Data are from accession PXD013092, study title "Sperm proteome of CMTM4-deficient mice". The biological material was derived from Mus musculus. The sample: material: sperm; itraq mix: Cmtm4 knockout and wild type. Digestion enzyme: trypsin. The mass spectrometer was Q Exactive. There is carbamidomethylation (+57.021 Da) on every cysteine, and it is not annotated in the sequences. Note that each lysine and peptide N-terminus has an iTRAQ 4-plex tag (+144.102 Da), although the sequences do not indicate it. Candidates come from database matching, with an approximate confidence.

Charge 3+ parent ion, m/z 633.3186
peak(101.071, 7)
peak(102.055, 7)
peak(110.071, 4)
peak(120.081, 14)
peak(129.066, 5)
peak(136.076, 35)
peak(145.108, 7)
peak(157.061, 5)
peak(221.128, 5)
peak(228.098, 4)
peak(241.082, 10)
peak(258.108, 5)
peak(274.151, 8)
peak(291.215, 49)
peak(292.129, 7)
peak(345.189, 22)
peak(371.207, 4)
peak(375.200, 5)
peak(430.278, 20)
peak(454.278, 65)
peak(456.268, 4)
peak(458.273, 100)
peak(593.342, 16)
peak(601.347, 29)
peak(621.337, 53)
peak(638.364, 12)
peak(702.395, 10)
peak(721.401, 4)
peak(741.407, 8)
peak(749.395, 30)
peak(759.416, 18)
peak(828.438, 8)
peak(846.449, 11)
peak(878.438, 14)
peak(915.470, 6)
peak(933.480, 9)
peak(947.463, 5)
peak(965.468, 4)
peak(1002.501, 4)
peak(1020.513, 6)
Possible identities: {"EALYQESSSGTFYK": 0.99}
Modified residues: only the fixed ones | Elemental formula: C80[13C]6H128N18[15N]2O28 | Precursor mass error: -0.5 ppm | Intensity explained: 92% | Backbone bonds with an ion: 13 of 13 | Precursor neutral mass: 1896.934 Da | Stretches of unproven order: none
Identified fragments: 101.071 -> imm Q | 102.055 -> imm E | 120.081 -> imm F | 136.076 -> imm Y | 145.108 -> intact tag | 258.108 -> QE internal | 274.151 -> b_1 | 291.215 -> y_1 | 292.129 -> YQ internal | 345.189 -> b_2 | 371.207 -> y_5-H2O^2+ | 430.278 -> a_3 | 454.278 -> y_2 | 458.273 -> b_3 | 593.342 -> a_4 | 601.347 -> y_3 | 621.337 -> b_4 | 702.395 -> y_4 | 721.401 -> a_5 | 741.407 -> y_5-H2O | 749.395 -> b_5 | 759.416 -> y_5 | 828.438 -> y_6-H2O | 846.449 -> y_6 | 878.438 -> b_6 | 915.470 -> y_7-H2O | 933.480 -> y_7 | 947.463 -> b_7-H2O | 965.468 -> b_7 | 1002.501 -> y_8-H2O | 1020.513 -> y_8